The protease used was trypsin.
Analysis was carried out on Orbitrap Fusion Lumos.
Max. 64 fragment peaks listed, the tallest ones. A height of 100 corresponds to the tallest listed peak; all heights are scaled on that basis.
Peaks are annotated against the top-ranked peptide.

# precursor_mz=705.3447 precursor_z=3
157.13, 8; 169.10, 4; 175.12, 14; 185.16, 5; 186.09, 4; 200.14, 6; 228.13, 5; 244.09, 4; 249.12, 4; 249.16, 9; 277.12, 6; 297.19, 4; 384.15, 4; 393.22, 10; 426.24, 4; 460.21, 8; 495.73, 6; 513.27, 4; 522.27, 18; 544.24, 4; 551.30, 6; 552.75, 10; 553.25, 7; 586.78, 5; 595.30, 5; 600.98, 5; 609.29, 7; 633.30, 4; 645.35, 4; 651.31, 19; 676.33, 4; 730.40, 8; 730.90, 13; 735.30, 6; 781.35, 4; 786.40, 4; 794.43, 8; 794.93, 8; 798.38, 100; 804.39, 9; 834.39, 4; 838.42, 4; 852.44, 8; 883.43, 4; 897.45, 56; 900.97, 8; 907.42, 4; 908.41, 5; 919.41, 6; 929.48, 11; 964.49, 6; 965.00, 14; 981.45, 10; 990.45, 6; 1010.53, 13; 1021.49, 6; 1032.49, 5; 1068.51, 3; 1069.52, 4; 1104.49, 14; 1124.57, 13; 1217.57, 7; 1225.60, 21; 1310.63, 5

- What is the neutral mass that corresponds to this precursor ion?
  2113.012 Da. Working: subtract the proton mass 1.00728 from the m/z, then multiply by 3.

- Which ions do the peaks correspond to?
  175.12 y1+ +R; 393.22 y3+ +FA; 522.27 y4+ +E; 651.31 y5+ +E; 798.38 y6+ +F; 897.45 y7+ +V; 1010.53 y8+ +L; 1124.57 y9+ +N; 1310.63 y11+ +DA; 169.10 b2+ +PA; 297.19 b3+ +K; 426.24 b4+ +E; 513.27 b5+ +S; 676.33 b6+ +Y; 804.39 b7+ +Q; 919.41 b8+ +D; 460.21 b8++; 990.45 b9+ +A; 495.73 b9++; 1104.49 b10+ +N; 552.75 b10++; 1217.57 b11+ +L; 609.29 b11++; 633.30 y5-H2O+; 781.35 y6-NH3+; 544.24 b10-NH3++; 186.09 internal AN; 200.14 internal AK; 228.13 internal NL; 244.09 internal QD; 249.12 internal FE-CO; 277.12 internal FE

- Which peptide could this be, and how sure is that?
  PAKESYQDANLVFEEFAR [near certain]

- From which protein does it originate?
  S-arrestin (SAG, P10523), residues 367 to 384.